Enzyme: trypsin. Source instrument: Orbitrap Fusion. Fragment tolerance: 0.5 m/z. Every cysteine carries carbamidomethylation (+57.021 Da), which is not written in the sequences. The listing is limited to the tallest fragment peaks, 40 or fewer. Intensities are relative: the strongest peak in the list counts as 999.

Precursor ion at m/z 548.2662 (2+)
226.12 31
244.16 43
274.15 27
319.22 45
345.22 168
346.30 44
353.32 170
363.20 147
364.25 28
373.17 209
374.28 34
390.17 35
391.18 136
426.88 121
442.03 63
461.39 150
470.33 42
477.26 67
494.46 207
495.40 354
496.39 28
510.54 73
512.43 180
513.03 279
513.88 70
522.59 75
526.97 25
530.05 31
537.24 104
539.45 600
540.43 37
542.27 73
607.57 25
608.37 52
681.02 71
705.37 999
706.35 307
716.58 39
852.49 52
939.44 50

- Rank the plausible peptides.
  * VGSFPMSASGR, probability 0.99

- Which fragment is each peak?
  226.12 (b3-H2O); 244.16 (b3); 319.22 (y3); 353.32 (y7^2); 363.20 (a4); 373.17 (b4-H2O or y4-NH3); 390.17 (y4); 391.18 (b4); 426.88 (y8^2); 461.39 (y9-H2O^2); 477.26 (y5); 539.45 (precursor-H2O^2); 608.37 (y6); 705.37 (y7); 852.49 (y8); 939.44 (y9)

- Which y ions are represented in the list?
  y3, y4, y5, y6, y7, y8 and y9.